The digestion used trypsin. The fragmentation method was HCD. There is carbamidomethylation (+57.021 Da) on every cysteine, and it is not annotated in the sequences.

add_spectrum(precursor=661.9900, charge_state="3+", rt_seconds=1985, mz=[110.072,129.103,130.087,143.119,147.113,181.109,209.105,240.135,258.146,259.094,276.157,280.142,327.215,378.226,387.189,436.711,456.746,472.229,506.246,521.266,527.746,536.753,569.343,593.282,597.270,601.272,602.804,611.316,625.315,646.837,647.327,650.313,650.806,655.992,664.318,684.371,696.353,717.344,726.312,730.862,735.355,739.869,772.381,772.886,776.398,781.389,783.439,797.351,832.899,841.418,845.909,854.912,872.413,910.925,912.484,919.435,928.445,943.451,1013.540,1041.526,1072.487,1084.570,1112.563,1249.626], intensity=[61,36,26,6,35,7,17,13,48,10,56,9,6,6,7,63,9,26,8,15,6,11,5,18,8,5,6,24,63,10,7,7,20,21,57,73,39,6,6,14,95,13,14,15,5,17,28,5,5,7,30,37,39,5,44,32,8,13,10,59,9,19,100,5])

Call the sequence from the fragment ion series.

In neutral form, the 3+ precursor at m/z 661.9900 has a mass of 1982.948 Da.

y series | from C-terminus | start H2O + H+ (19.018):
y1 147.113: +128.095 = K
y2 276.157: +129.044 = E
y4 506.246: +230.089 = a gap that could be E + T, or M + V
y5 593.282: +87.036 = S
y6 664.318: +71.036 = A
y7 735.355: +71.037 = A
y8 872.413: +137.058 = H
y9 943.451: +71.038 = A
y10 1072.487: +129.036 = E
Remainder from the last y ion to MH+: 911.47 = a gap of unknown composition

b series | from N-terminus | start H+ (1.007):
b ion 327.215: +326.208 = a gap of unknown composition
b ion 569.343: +242.128 = a gap that could be E + L/I, or K + N
b ion 684.371: +115.028 = D
b ion 783.439: +99.068 = V
b ion 912.484: +129.045 = E
b ion 1041.526: +129.042 = E
b ion 1112.563: +71.037 = A
b ion 1249.626: +137.063 = H

Partial sequence: {326.208}{242.128}DVEEAHAAS{230.089}EK.

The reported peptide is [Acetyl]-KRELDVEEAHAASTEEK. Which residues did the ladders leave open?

- [Acetyl]-KR: calculated 326.207, observed 326.208
- EL: calculated 242.127, observed 242.128
- TE: calculated 230.090, observed 230.089
Its calculated mass is 1982.955 Da, and the precursor gives 1982.948.

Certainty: almost certain, 98%
Peak assignments:
* 147.113 = y1+
* 276.157 = y2+
* 506.246 = y4+
* 593.282 = y5+
* 664.318 = y6+
* 735.355 = y7+
* 872.413 = y8+
* 436.711 = y8++
* 943.451 = y9+
* 472.229 = y9++
* 1072.487 = y10+
* 536.753 = y10++
* 601.272 = y11++
* 650.806 = y12++
* 327.215 = b2+
* 569.343 = b4+
* 684.371 = b5+
* 783.439 = b6+
* 912.484 = b7+
* 456.746 = b7++
* 1041.526 = b8+
* 521.266 = b8++
* 1112.563 = b9+
* 1249.626 = b10+
* 625.315 = b10++
* 696.353 = b12++
* 739.869 = b13++
* 854.912 = b15++
* 919.435 = b16++
* 129.103 = y1-H2O+
* 130.087 = y1-NH3+
* 258.146 = y2-H2O+
* 387.189 = y3-H2O+
* 717.344 = y7-H2O+
* 527.746 = y10-H2O++
* 730.862 = b13-H2O++
* 781.389 = b14-H2O++
* 845.909 = b15-H2O++
* 910.925 = b16-NH3++
* 143.119 = a1+
* 1084.570 = a9+
* 655.992 = parent-H2O+++
* 181.109 = int(AH-CO)
* 209.105 = int(AH)
* 259.094 = int(EE)
* 280.142 = int(AHA)
* 110.072 = Imm-H